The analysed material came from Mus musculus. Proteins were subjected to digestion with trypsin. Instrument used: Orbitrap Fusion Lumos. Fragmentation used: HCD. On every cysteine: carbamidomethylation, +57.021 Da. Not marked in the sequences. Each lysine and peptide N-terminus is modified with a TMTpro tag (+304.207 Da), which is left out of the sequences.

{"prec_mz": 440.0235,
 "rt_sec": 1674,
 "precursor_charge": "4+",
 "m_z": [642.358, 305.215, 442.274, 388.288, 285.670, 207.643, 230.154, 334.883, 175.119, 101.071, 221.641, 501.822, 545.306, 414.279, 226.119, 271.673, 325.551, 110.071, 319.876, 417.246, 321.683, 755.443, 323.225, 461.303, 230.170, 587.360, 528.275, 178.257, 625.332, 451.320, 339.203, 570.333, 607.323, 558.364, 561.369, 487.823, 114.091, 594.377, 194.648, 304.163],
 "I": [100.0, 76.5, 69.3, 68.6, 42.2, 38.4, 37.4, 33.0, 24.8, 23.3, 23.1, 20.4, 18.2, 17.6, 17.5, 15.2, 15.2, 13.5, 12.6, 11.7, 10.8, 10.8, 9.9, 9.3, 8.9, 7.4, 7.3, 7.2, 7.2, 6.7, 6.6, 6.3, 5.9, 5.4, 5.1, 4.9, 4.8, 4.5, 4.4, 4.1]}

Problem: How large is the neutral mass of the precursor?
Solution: That works out to 1756.065 Da: (m/z − 1.00728) × 4.

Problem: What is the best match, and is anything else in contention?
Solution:
1. HQKLPQLER - 99%

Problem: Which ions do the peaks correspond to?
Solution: 101.071 (imm. Q) | 110.071 (imm. H) | 175.119 (y1) | 221.641 (b1^2) | 226.119 (internal-PQ) | 285.670 (b2^2) | 304.163 (y2) | 305.215 (intact tag) | 321.683 (y5^2) | 334.883 (b3^3) | 339.203 (internal-LPQ) | 414.279 (a1) | 417.246 (y3) | 442.274 (b1) | 501.822 (b3^2) | 528.275 (y4-NH3) | 545.306 (y4) | 558.364 (b4^2) | 561.369 (internal-QK) | 570.333 (b2) | 594.377 (y7^2) | 625.332 (y5-NH3) | 642.358 (y5) | 755.443 (y6)

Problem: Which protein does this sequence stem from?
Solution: Trifunctional purine biosynthetic protein adenosine-3 (Gart, Q64737), residues 596 to 604.

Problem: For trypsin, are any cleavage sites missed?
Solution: Missed cleavages: 1; C-terminal to K3.

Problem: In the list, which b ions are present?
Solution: b1, b2, b3 and b4.